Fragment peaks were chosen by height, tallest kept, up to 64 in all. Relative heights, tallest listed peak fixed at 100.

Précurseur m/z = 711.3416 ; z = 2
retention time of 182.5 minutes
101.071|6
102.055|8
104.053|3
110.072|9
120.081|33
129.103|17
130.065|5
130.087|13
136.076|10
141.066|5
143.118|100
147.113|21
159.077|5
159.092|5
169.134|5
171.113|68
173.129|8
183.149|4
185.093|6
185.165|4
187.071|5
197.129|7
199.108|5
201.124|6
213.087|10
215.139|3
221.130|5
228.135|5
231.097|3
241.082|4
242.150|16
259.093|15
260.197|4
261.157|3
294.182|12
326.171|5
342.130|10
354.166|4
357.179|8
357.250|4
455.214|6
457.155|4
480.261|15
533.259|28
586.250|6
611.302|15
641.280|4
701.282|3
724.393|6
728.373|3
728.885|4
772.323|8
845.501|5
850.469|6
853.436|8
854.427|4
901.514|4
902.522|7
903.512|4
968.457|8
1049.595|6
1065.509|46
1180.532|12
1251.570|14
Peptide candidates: {"GIADPDEIMWFK": "almost certain"}
PTMs: none; Formula: C66H96N14O19S; Monoisotopic mass: 1420.6697 Da; Explained intensity: 73%; Bonds covered: 10 of 11; Protein match: Peroxisomal acyl-coenzyme A oxidase 1 (ACOX1, Q15067); Residues: 78-89; Precursor neutral mass: 1420.669 Da; Order taken from the database: G1-I2
Interpreted peaks: {"immonium E": 102.055, "immonium M": 104.053, "immonium F": 120.081, "y1-H2O": 129.103, "y1-NH3": 130.087, "a2": 143.118, "y1": 147.113, "int AD-CO": 159.077, "immonium W": 159.092, "b2": 171.113, "int DP-CO": 185.093, "int AD": 187.071, "int DP": 213.087, "b3": 242.150, "y2": 294.182, "int PDE": 342.130, "b4": 357.179, "int PDEI": 455.214, "int DPDE": 457.155, "y3": 480.261, "y8^2": 533.259, "y4": 611.302, "y5": 724.393, "y6": 853.436, "y7": 968.457, "y8": 1065.509, "y9": 1180.532, "y10": 1251.570}

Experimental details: Species of origin: Homo sapiens. Experimental condition: method: Q Exactive, LC-MS/MS. Ion dissociation was performed by HCD.